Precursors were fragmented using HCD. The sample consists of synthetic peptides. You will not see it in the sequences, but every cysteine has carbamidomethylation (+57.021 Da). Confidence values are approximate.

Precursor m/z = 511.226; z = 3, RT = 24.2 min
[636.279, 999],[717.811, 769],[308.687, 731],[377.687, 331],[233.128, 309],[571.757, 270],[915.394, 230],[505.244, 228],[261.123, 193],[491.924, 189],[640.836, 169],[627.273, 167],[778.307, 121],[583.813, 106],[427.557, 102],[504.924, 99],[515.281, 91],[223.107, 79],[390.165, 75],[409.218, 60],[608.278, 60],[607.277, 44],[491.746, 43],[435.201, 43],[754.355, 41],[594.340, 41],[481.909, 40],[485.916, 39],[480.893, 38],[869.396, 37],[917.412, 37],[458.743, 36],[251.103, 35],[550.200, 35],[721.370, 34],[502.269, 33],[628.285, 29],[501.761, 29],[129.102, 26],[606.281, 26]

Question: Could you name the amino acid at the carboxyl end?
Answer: R = arginine.

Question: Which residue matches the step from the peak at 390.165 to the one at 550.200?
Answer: gap=160.035; residue=cysteine (C) with carbamidomethylation; residue mass=160.031

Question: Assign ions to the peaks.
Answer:
m/z 409.22: y3
m/z 594.34: y5
m/z 377.69: y6(2+)
m/z 869.40: y7
m/z 435.20: y7(2+)
m/z 491.75: y8(2+)
m/z 571.76: y9(2+)
m/z 636.28: y10(2+)
m/z 717.81: y11(2+)
m/z 261.12: b2
m/z 390.17: b3
m/z 550.20: b4
m/z 778.31: b6
m/z 627.27: y10-18(2+)
m/z 233.13: a2

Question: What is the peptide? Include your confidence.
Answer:
1. PYECIDCGKSFR - very high